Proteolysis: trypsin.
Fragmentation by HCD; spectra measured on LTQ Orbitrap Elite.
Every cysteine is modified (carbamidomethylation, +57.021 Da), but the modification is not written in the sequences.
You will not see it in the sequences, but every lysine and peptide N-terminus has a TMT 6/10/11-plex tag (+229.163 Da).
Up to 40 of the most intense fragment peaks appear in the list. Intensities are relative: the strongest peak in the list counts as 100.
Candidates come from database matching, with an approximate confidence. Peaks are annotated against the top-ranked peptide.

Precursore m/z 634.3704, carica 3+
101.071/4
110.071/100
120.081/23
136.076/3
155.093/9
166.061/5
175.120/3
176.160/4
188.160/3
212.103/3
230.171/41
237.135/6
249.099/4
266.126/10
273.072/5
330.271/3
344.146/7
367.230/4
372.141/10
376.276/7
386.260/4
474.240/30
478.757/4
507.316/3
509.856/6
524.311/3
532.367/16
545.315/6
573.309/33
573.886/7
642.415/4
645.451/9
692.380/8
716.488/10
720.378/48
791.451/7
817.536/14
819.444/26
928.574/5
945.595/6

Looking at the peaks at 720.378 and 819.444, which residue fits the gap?
The gap is 99.066, which matches valine (V), residue mass 99.068.

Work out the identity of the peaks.
y1 = 175.12 | y2 = 532.37 | y3 = 645.45 | y4 = 716.49 | y5 = 817.54 | y6 = 945.60 | b2 = 474.24 | b3 = 573.31 | b4 = 720.38 | b5 = 819.44 | b6(2+) = 478.76 | y6-NH3 = 928.57 | a3 = 545.32 | a4 = 692.38 | a5 = 791.45 | internal VH = 237.14 | internal HQ = 266.13 | imm. Q = 101.07 | imm. H = 110.07 | imm. F = 120.08 | whole tag = 230.17

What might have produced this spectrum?
1. EDVFVHQTAIKR (0.99)

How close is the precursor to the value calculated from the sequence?
We calculate m/z 634.3718, so the error is -2.2 ppm.